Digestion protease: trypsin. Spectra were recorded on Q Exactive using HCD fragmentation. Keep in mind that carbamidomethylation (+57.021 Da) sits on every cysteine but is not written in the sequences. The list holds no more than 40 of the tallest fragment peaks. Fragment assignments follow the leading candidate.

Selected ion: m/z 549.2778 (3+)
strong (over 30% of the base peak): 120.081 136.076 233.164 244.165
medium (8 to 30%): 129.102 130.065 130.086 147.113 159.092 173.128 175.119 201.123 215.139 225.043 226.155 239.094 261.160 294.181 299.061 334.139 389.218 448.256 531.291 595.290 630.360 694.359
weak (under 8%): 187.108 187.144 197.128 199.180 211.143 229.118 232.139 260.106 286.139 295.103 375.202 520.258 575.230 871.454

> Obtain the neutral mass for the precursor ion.
First m/z − 1.00728, then × 3: 1644.812 Da.

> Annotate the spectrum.
y1 at 147.113 | y2 at 244.165 | y4 at 448.256 | y5 at 595.290 | y6 at 694.359 | b2 at 261.160 | b3 at 389.218 | b4 at 520.258 | y1-H2O at 129.102 | y1-NH3 at 130.086 | y2-H2O at 226.155 | y5-CH4SO at 531.291 | y6-CH4SO at 630.360 | a2 at 233.164 | internal QM at 260.106 | internal ADV at 286.139 | internal FAD at 334.139 | F immonium at 120.081

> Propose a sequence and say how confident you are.
  FIQMFADVVM(ox)GFPK - 99%

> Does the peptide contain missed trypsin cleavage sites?
There are none.

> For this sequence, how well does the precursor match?
The calculated m/z comes out at 549.2754, for an error of +4.3 ppm.

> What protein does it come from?
Pyruvate, phosphate dikinase (H8909_10475, A0ABR7KD48, Catenibacterium faecis), residues 136 to 149.

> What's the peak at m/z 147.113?
That peak, m/z 147.113, is y1: the last residue (K), charge 1+.